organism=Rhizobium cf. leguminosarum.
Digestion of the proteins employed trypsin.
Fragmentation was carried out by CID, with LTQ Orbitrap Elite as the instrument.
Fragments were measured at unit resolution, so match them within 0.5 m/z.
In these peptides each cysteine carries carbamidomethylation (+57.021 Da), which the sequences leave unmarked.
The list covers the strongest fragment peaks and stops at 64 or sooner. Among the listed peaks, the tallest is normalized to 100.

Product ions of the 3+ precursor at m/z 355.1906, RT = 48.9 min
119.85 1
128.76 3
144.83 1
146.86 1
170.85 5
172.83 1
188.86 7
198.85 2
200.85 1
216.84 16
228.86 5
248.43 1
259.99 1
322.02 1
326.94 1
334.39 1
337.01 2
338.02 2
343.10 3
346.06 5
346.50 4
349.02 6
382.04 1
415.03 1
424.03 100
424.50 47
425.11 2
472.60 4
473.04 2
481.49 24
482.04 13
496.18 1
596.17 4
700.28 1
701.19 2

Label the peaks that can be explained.
y7^2 = 424.03 | y8^2 +D = 481.49 | b2 +TD = 216.84 | y8-18^2 = 472.60 | b3-18 = 346.06 | a2 = 188.86

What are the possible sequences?
TDFGFHVIK - almost certain

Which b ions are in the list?
b2.

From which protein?
Parvulin-like PPIase (A4U53_22500, A0A179BS68, Rhizobium leguminosarum), residues 213 to 221; it is shared, with other genes numbering 17.

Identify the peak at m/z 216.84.
m/z 216.84, ion b2, the first 2 residues (TD), charge 1+.

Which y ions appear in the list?
y7 and y8.